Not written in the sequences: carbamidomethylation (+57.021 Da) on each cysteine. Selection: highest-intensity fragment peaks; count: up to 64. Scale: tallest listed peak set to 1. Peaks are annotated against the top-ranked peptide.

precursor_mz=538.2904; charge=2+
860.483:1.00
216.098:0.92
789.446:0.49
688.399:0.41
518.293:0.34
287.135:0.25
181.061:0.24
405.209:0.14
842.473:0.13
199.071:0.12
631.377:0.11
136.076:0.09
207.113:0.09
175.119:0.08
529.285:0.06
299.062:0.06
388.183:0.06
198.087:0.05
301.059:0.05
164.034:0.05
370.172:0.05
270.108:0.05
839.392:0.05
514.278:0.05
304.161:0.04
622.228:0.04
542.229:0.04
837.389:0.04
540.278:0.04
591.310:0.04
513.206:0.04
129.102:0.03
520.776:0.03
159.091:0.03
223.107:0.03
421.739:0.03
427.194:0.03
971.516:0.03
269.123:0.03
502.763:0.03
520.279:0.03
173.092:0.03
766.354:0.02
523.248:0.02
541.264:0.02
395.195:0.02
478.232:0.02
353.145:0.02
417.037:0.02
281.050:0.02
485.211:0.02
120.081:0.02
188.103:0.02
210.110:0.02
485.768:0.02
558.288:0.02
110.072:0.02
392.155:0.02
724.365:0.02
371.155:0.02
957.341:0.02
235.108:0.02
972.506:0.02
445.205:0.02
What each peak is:
175.12 → y1
304.16 → y2
405.21 → y3
518.29 → y4
631.38 → y5
688.40 → y6
789.45 → y7
860.48 → y8
216.10 → b2
287.14 → b3
388.18 → b4
445.21 → b5
558.29 → b6
842.47 → y8-H2O
421.74 → y8-H2O^2+
971.52 → y9-NH3
485.77 → y9-H2O^2+
198.09 → b2-H2O
199.07 → b2-NH3
269.12 → b3-H2O
270.11 → b3-NH3
370.17 → b4-H2O
371.16 → b4-NH3
427.19 → b5-H2O
540.28 → b6-H2O
541.26 → b6-NH3
188.10 → a2
529.29 → prec-H2O^2+
173.09 → int(AT)
What it could be:
1) SQATGILTER: high, 99%
Modifications: none
Monoisotopic mass: 1074.5669 Da
Precursor error: -0.6 ppm
Bond coverage: 8 of 9
From protein: Lysozyme g-like protein 2 (LYG2, Q86SG7)
Protein positions: 146-155
Residues the ladder does not order: S1-Q2

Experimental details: The sample was taken from Homo sapiens. The technique used to fragment the peptides was HCD.